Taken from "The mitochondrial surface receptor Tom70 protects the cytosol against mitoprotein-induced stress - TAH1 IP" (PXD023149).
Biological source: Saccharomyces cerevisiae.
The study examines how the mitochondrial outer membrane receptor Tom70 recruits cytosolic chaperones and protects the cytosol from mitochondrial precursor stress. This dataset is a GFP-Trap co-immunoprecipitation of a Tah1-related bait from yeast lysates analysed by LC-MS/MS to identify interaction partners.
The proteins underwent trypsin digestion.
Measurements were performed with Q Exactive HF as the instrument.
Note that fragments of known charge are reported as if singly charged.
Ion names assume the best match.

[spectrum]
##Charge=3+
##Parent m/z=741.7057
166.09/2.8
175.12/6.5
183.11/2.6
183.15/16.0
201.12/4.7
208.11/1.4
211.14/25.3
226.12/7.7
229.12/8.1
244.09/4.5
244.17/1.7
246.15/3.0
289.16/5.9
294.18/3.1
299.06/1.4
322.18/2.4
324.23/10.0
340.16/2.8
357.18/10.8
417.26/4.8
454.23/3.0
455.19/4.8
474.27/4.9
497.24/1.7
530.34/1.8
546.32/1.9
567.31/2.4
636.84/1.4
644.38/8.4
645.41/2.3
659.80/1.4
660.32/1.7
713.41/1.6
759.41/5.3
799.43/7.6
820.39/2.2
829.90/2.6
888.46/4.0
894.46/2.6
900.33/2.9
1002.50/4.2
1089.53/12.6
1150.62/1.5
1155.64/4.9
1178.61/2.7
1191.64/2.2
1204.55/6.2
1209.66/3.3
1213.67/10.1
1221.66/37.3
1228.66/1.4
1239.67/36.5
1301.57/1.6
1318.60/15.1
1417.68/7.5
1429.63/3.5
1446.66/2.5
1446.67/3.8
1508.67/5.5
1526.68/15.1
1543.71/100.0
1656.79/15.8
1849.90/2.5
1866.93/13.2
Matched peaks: y1 175.12; int(PI-CO) 183.15; a2 201.12; int(PI) 211.14; int(QP) 226.12; b2 229.12; int(DQ) 244.09; y2 289.16; int(PIL) 324.23; int(PQN) 340.16; b3 357.18; y3 417.26; b4 454.23; int(PQND) 455.19; y4 530.34; b5 567.31; y5 644.38; y11++ 659.80; y6 759.41; y14-NH3++ 820.39; y7 888.46; y8 1002.50; y9 1089.53; y10 1204.55; y11-NH3 1301.57; y11 1318.60; y12-NH3 1429.63; y12 1446.66; b13-H2O 1446.67; y13-NH3 1526.68; y13 1543.71; y14 1656.79; y16-NH3 1849.90; y16 1866.93
Proposed peptide: LDQPILPQNDSNEDNLKNR
ID confidence: 0.99
Modified residues: none
Elemental formula: C92H151N29O35
Calculated mass: 2222.0927 Da
Intensity explained: 67%
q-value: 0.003
Source protein: Galactose-1-phosphate uridylyltransferase (GAL7, P08431)
Location: 86-104
Organism: Saccharomyces cerevisiae